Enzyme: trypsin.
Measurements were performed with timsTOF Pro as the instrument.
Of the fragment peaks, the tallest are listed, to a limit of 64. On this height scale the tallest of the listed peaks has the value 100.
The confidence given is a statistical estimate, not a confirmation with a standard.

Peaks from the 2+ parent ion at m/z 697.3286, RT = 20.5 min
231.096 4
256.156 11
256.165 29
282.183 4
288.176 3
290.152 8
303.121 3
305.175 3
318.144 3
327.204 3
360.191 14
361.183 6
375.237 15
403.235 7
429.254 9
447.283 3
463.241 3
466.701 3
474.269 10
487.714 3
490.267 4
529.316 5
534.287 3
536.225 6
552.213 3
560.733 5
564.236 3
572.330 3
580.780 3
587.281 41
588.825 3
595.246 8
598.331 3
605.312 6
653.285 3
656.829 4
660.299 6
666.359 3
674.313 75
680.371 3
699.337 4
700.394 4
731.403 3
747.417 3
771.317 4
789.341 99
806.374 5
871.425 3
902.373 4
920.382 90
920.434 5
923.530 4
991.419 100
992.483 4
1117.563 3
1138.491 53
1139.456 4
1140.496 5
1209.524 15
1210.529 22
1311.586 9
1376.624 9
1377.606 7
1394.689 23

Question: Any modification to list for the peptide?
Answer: No, there is none to report.

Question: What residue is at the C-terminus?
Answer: R, that is, arginine.

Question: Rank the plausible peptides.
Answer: AIAFAMDSPGEER
Assignment confidence: 99%
Could also be: none close

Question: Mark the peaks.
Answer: b3 256.165 | internal-AFA 290.152 | a4 375.237 | b4 403.235 | b5 474.269 | y5 587.281 | b6 605.312 | y6 674.313 | y7 789.341 | y8-H2O 902.373 | y8 920.382 | y9 991.419 | y10 1138.491 | y11 1209.524 | y11 isotope 1210.529

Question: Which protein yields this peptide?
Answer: Inner membrane complex sub-compartment protein 3 (PBANKA_1324300, A0A509ARY4), residues 125 to 137.

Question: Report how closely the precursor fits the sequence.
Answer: Calculation gives m/z 697.3245, hence an error of +5.9 ppm.

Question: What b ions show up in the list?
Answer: b3, b4, b5 and b6.

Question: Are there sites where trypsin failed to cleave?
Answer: Zero missed sites.